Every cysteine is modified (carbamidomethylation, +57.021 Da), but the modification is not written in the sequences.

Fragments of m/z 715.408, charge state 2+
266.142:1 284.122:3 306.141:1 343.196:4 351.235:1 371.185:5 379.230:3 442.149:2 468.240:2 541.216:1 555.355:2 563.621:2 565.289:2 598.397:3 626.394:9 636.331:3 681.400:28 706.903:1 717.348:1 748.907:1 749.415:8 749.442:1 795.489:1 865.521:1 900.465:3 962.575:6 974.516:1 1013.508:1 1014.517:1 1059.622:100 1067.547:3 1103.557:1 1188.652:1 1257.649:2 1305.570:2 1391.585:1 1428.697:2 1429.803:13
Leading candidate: ALGEPPAIPGAPAIR (confidence 0.99)
Mods: none
Theoretical neutral mass: 1428.8089 Da
Matched intensity: 80%
Bonds covered: 7 of 14
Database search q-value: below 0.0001
What each peak is:
266.142 1 n/a
284.122 3 int(GEP)
306.141 1 n/a
343.196 4 a4+
351.235 1 n/a
371.185 5 b4+
379.230 3 int(PPAI)
442.149 2 n/a
468.240 2 b5+
541.216 1 n/a
555.355 2 n/a
563.621 2 n/a
565.289 2 b6+
598.397 3 n/a
626.394 9 n/a
636.331 3 b7+
681.400 28 y7+
706.903 1 prec-NH3++
717.348 1 n/a
748.907 1 n/a
749.415 8 b8+
749.442 1 n/a
795.489 1 n/a
865.521 1 y9+
900.465 3 n/a
962.575 6 y10+
974.516 1 b11+
1013.508 1 n/a
1014.517 1 n/a
1059.622 100 y11+
1067.547 3 n/a
1103.557 1 n/a
1188.652 1 y12+
1257.649 2 n/a
1305.570 2 n/a
1391.585 1 n/a
1428.697 2 n/a
1429.803 13 prec+

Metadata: Cleaved with trypsin.